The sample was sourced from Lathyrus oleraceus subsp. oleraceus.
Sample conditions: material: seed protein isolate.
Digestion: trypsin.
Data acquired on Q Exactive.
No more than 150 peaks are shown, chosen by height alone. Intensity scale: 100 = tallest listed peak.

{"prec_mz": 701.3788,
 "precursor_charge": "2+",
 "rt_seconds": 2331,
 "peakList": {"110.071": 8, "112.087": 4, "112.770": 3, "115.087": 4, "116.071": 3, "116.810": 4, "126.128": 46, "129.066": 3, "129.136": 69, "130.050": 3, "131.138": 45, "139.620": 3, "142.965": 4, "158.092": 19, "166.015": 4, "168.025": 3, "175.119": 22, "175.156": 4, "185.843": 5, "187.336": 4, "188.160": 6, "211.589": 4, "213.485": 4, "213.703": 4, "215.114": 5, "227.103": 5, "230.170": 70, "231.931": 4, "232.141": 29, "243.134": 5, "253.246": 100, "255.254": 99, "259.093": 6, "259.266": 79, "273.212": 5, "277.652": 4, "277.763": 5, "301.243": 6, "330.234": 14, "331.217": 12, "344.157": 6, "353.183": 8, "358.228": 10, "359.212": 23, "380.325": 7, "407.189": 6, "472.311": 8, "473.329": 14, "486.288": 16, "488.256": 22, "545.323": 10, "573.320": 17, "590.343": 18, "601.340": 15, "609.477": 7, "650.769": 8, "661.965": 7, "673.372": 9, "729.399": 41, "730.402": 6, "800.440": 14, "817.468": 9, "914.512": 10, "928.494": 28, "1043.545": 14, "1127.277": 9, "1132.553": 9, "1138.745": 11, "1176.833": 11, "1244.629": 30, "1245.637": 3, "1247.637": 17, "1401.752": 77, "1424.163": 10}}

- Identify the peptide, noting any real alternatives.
  [TMT6plex]-EELQAQIEGR
Confidence: firm

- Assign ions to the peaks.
  112.09 (imm. R-NH3) | 126.13 (reporter ion) | 129.14 (reporter ion) | 131.14 (reporter ion) | 158.09 (y1-NH3) | 175.12 (y1) | 215.11 (y2-NH3) | 230.17 (whole tag) | 232.14 (y2) | 331.22 (a1) | 344.16 (y3-NH3) | 359.21 (b1) | 488.26 (b2) | 601.34 (b3) | 729.40 (b4) | 730.40 (b4 iso1) | 800.44 (b5) | 914.51 (y8) | 928.49 (b6) | 1043.55 (y9) | 1401.75 (parent)

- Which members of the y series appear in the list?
  y1, y2, y8 and y9.

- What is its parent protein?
  Cytochrome c oxidase subunit 5b-2 (coxVb, Q0KKQ8, Pisum sativum), residues 63 to 72.